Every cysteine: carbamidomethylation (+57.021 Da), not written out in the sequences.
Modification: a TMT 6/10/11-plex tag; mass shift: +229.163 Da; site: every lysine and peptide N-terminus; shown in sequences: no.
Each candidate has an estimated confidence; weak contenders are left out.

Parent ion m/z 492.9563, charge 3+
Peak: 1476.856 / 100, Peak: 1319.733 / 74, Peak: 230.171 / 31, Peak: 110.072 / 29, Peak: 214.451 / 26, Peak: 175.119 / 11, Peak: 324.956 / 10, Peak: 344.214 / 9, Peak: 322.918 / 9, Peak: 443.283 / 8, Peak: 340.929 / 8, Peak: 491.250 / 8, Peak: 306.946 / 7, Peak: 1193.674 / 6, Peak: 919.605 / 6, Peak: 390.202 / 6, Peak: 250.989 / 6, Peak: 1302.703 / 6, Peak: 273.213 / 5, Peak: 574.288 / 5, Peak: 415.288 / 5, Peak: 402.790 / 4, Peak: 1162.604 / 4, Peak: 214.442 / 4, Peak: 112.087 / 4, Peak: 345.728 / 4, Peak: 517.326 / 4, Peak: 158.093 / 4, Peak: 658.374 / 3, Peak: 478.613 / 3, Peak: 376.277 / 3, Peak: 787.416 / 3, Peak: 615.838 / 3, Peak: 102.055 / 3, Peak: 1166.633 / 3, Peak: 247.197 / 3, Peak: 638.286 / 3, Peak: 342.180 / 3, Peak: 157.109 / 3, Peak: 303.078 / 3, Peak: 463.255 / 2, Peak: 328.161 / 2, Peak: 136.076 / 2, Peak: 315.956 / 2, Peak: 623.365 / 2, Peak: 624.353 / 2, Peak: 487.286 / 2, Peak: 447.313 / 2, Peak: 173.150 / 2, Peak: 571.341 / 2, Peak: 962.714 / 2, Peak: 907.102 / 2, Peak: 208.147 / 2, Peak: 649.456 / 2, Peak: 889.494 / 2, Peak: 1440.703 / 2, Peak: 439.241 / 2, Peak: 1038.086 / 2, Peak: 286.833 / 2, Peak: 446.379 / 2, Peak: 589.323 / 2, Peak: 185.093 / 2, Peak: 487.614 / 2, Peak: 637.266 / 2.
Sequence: NVQSETKGR (0.90)
Mods: only the fixed ones
Formula: C56[13C]8H111N17[15N]2O20
Theoretical neutral mass: 1475.8462 Da
Precursor mass error: +0.6 ppm
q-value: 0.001
Taxon: Homo sapiens
Observed mass: 1475.847 Da
Order taken from the database: T6-K7
Fragment ions: immonium E at 102.055 | immonium R-NH3 at 112.087 | y1-H2O at 157.109 | y1-NH3 at 158.093 | y1 at 175.119 | whole tag at 230.171 | b1 at 344.214 | y4^2+ at 345.728 | a2 at 415.288 | b2 at 443.283 | parent-NH3^3+ at 487.286 | b3 at 571.341 | b7^2+ at 623.365 | b4 at 658.374 | b5 at 787.416 | y6-NH3 at 889.494 | parent at 1476.856

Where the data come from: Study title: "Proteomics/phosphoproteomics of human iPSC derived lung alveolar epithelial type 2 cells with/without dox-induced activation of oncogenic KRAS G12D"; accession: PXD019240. The analysed material came from Homo sapiens. Recorded for this sample: strain: iPSC line with NKX2-1 GFP and SFTPC tdTomato reporters; material: iPSC-derived alveolar epithelial type 2 cells; genotype: doxycycline-inducible KRAS G12D in AAVS1; extract: whole proteome; tmt mix: doxycycline vs vehicle. The proteins underwent trypsin digestion. Instrument of acquisition: Q Exactive HF-X. The software merged each recognised isotope cluster into one peak at charge 1.